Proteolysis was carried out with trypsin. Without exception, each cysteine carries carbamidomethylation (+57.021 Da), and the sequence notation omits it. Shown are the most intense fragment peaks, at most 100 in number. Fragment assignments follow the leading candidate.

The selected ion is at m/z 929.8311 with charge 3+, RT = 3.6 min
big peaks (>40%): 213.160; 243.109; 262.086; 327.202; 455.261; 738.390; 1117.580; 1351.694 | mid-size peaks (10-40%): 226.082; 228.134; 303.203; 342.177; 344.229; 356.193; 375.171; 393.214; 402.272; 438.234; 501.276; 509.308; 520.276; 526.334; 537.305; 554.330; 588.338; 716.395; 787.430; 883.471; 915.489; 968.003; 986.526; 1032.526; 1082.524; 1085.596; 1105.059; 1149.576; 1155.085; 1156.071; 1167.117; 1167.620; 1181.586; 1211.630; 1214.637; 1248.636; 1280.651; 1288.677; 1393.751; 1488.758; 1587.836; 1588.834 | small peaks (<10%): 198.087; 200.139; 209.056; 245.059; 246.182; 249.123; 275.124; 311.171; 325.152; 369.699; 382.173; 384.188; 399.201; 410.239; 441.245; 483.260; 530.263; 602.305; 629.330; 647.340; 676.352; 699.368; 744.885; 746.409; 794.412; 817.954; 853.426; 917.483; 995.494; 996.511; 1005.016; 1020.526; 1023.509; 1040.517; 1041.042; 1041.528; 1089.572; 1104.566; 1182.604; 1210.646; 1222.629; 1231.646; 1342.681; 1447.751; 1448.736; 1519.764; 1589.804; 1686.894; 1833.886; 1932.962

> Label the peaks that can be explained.
y2 = 246.182 | y3 = 303.203 | y4 = 402.272 | y6 = 588.338 | y7 = 716.395 | y8 = 787.430 | y9 = 915.489 | y10 = 986.526 | y11 = 1085.596 | y12 = 1214.637 | y13 = 1351.694 | y13²⁺ = 676.352 | y14 = 1488.758 | y14²⁺ = 744.885 | y15 = 1587.836 | y15²⁺ = 794.412 | y16 = 1686.894 | y17²⁺ = 917.483 | y18²⁺ = 968.003 | y19²⁺ = 1032.526 | y21²⁺ = 1117.580 | y22²⁺ = 1167.117 | b2 = 213.160 | b3 = 327.202 | b4 = 455.261 | b5 = 554.330 | y7-NH3 = 699.368 | y23-NH3²⁺ = 1222.629 | b4-NH3 = 438.234 | b5-NH3 = 537.305 | a5 = 526.334 | int(LN-CO) = 200.139 | int(LN) = 228.134 | int(NQ) = 243.109 | int(TF) = 249.123 | int(HH) = 275.124 | int(NQV) = 342.177 | int(LNQ) = 356.193 | int(NQVG) = 399.201 | y22²⁺ 13C = 1167.620 | y15 13C = 1588.834

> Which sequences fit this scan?
VLNQVGLETFVVHHEVAQAQGEVGVK
How sure: near certain, 99%

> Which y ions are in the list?
y2, y3, y4, y6, y7, y8, y9, y10, y11, y12, y13, y14, y15, y16, y17, y18, y19, y21 and y22.

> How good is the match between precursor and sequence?
Calculation gives m/z 929.8311, hence an error of 0.0 ppm.